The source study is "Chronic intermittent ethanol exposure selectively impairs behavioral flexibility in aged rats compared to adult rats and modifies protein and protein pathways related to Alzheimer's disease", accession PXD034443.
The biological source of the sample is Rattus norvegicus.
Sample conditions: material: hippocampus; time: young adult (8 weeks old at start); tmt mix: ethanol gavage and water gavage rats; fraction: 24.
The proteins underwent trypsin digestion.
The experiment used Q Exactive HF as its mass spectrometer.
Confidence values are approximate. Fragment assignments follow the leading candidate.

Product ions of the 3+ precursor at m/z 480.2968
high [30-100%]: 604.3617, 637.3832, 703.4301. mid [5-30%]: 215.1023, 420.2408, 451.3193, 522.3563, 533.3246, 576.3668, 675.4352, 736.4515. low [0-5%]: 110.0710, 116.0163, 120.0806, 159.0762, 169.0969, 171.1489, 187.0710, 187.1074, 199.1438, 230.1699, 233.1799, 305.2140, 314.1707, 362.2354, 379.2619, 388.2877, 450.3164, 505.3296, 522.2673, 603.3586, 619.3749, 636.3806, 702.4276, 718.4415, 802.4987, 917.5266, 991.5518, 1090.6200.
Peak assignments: 451.3193 y1; 522.3563 y2; 637.3832 y3; 736.4515 y4; 420.2408 b1; 533.3246 b2; 604.3617 b3; 703.4301 b4; 802.4987 b5; 917.5266 b6; 619.3749 y3-H2O; 718.4415 y4-H2O; 505.3296 a2; 576.3668 a3; 675.4352 a4; 159.0762 internal DA-CO; 171.1489 internal VV-CO; 187.0710 internal DA; 187.1074 internal VD-CO; 199.1438 internal VV; 215.1023 internal VD; 314.1707 internal VVD; 305.2140 intact tag
Interpretation: (+304.21)-DLAVVDAK(+304.21)
Est. probability: 0.99
Alternatives: none
Monoisotopic mass: 1437.8688 Da
Precursor error: -0.2 ppm
Share of listed intensity explained: 92%
Bond coverage: 7 of 7
Species: Rattus norvegicus